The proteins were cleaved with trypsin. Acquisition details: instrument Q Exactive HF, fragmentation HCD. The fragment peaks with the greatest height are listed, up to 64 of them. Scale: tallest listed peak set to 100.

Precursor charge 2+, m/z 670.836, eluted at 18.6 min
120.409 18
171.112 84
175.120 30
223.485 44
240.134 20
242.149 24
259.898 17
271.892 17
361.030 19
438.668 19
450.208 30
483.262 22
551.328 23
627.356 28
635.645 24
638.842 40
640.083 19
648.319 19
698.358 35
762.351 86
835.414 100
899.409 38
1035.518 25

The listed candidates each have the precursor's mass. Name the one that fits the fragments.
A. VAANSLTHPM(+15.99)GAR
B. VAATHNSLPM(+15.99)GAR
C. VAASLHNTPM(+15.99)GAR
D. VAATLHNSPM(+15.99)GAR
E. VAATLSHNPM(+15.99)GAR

VAASLHNTPM(+15.99)GAR, candidate C. Match counts for b and y ions: 4 for A, 4 for B, 7 for C, 4 for D and 4 for E.

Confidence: 0.99
Interpreted peaks:
| m/z | ion |
|---|---|
| 175.12 | y1 |
| 450.21 | y4 |
| 648.32 | y6 |
| 762.35 | y7 |
| 899.41 | y8 |
| 171.11 | b2 |
| 242.15 | b3 |
| 483.26 | y5-CH4SO |
| 698.36 | y7-CH4SO |
| 835.41 | y8-CH4SO |
| 638.84 | parent-CH4SO++ |